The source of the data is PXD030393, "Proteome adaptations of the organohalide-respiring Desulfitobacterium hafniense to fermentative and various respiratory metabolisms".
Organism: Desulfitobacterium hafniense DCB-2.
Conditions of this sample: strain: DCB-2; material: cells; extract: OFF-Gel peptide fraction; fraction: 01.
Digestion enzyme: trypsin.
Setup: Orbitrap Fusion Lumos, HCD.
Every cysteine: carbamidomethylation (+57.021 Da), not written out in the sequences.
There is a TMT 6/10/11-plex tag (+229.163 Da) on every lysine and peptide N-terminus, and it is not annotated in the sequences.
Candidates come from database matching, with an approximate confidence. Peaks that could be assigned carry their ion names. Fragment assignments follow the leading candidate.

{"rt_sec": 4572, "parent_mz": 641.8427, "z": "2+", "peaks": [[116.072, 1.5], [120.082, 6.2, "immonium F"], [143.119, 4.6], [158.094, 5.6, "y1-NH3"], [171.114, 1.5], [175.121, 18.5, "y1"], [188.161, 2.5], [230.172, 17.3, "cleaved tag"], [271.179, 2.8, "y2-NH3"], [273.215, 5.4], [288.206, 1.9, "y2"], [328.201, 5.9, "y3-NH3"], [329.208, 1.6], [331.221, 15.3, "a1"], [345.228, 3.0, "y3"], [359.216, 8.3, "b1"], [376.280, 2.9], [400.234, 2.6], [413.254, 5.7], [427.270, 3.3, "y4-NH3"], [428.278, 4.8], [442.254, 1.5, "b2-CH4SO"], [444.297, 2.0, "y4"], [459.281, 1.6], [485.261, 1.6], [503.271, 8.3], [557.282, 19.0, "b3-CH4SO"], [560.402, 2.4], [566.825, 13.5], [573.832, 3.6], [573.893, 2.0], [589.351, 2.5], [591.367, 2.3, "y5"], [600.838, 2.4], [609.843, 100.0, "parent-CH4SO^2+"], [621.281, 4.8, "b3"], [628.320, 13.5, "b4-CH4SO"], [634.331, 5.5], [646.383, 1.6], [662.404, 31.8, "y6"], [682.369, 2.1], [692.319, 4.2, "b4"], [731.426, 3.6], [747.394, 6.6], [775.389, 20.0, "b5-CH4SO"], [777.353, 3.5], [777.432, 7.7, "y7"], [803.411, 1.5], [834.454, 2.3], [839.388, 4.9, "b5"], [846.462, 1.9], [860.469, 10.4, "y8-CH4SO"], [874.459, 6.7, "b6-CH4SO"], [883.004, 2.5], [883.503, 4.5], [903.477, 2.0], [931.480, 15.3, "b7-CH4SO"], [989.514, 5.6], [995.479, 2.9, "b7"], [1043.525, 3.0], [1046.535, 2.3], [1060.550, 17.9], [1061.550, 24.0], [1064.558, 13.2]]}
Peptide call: EM[Oxidation]DAFVGIR, probability 99%
Modified residues: oxidation on M2
Chemical formula: C53[13C]4H92N13[15N]O17S
Monoisotopic mass: 1281.6590 Da
Intensity explained: 66%
Bond coverage: 8 of 8
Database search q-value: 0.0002
From protein: Putative aminopeptidase (Dhaf_2391, B8FTI6)
Organism: Desulfitobacterium hafniense
Order not fixed by the main ion series: none